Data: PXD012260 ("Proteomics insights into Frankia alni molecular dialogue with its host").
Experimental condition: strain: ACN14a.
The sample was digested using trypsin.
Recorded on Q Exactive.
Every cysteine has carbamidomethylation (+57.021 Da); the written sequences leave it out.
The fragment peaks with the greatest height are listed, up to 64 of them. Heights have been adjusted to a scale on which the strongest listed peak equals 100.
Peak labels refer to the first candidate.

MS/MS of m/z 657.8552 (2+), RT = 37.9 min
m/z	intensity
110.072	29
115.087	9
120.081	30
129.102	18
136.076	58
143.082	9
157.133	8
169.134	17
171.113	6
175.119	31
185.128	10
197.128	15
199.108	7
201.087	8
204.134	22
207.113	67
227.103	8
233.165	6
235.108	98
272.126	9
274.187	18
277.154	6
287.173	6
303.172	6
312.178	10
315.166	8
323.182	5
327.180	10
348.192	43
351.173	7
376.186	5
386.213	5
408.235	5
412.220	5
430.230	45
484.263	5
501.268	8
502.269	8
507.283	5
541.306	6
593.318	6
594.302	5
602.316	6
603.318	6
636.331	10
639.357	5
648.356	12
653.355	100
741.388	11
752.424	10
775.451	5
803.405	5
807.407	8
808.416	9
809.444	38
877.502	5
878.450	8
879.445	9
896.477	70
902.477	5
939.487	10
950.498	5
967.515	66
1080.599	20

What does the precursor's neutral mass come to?
1313.696 Da, from (m/z − 1.00728) × 2.

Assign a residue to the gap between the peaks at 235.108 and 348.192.
A residue mass of 113.084, that of leucine or isoleucine (L/I), matches the observed gap of 113.084.

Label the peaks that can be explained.
immonium H 110.072; immonium Y 136.076; internal LA-CO 157.133; internal VP-CO 169.134; y1 175.119; internal LA 185.128; internal VP 197.128; a2 207.113; b2 235.108; internal YL 277.154; internal ASGV 315.166; b3 348.192; y3-NH3 408.235; y9++ 484.263; y5-NH3 636.331; y5 653.355; b8-H2O 741.388; y6 752.424; y7 809.444; y8-NH3 879.445; y8 896.477; y9 967.515; y10 1080.599

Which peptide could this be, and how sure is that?
AYLASGVPMHLR
Posterior probability: 99%

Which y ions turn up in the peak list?
y1, y5, y6, y7, y8, y9 and y10.

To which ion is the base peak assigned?
m/z 653.355 is y5: the last 5 residues (PMHLR), charge 1+.

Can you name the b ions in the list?
b2 and b3.

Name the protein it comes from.
Methyltransferase (FRAAL4831, Q0RGB6), residues 217 to 228.